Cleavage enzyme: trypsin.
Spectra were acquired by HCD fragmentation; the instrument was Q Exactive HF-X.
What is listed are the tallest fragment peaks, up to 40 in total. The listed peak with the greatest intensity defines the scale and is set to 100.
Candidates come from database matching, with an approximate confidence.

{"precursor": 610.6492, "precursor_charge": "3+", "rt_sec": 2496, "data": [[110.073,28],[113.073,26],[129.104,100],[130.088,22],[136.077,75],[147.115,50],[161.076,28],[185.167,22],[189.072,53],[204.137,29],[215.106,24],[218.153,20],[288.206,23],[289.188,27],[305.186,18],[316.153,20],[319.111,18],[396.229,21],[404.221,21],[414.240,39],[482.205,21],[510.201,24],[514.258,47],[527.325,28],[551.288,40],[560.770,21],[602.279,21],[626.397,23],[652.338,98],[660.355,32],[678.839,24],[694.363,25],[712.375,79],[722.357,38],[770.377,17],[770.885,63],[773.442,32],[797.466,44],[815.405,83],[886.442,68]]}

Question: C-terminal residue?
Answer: K, lysine.

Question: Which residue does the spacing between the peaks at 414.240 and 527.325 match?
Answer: Here the gap is 113.085, a match for leucine or isoleucine (L/I) with its residue mass of 113.084.

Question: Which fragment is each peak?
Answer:
y1-H2O: 129.104
y6: 652.338
y7: 815.405
immonium Y: 136.077
y8: 886.442
y1: 147.115
b9: 797.466
y5: 551.288
b4: 414.240
b5: 527.325
y3: 289.188
b6: 626.397
y1-NH3: 130.088
y4: 404.221
b4-H2O: 396.229
y2: 218.153
int GGGM[+15.9949]: 319.111
b6-NH3++: 305.186

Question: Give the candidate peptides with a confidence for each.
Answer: ADKVIVGGGM[+15.9949]AYTFDAAK, probability 0.99

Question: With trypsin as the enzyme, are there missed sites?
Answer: The missed-cleavage count is 1, with no cut after K3.

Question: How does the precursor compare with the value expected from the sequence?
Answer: Compared with the calculated m/z (610.6416), the error amounts to +12.5 ppm.